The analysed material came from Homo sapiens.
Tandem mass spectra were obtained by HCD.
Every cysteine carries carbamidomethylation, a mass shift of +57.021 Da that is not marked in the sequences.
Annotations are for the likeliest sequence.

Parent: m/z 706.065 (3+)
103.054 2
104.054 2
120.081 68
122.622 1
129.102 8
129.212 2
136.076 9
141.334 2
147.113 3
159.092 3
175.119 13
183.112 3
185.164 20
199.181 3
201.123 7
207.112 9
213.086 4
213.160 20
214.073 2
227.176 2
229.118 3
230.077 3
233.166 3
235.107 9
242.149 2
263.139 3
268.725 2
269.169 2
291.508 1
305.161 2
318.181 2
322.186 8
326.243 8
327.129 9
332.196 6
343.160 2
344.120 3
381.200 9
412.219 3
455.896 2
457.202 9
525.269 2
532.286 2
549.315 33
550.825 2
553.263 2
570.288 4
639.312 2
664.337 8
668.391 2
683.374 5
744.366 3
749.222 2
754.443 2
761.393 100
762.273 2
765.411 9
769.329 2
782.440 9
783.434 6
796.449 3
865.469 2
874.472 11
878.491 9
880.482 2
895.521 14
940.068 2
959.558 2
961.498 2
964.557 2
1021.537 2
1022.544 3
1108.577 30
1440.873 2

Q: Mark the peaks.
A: 120.08 (immonium F), 175.12 (y(1)), 183.11 (internal-IS-H2O), 185.16 (a(2)), 199.18 (internal-LI-CO), 201.12 (internal-IS), 207.11 (internal-SF-CO), 213.09 (internal-PD), 213.16 (b(2)), 227.18 (internal-LI), 230.08 (internal-ND), 235.11 (internal-SF), 305.16 (y(2)-NH3), 322.19 (y(2)), 326.24 (b(3)), 327.13 (internal-PDN), 343.16 (internal-LND), 344.12 (internal-NDN), 381.20 (y(6)++), 457.20 (internal-LNDN), 532.29 (y(4)-NH3), 549.32 (y(4)), 664.34 (y(5)), 668.39 (b(6)), 744.37 (y(6)-NH3), 754.44 (a(7)), 761.39 (y(6)), 765.41 (b(7)-NH3), 782.44 (b(7)), 874.47 (y(7)), 878.49 (b(8)-NH3), 895.52 (b(8)), 1021.54 (y(8)), 1022.54 (y(8) isotope), 1108.58 (y(9))

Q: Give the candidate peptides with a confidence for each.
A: VLILNDNLISFLPDNIFR
Certainty: 0.99

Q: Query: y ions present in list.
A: y1, y2, y4, y5, y6, y7, y8 and y9.

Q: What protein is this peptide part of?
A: SLIT and NTRK-like protein 4 (SLITRK4, Q8IW52), residues 159 to 176.

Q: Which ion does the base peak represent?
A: The peak at m/z 761.393 is assigned to y(6), which represents the last 6 residues (PDNIFR), charge 1+.

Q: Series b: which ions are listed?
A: b2, b3, b6, b7 and b8.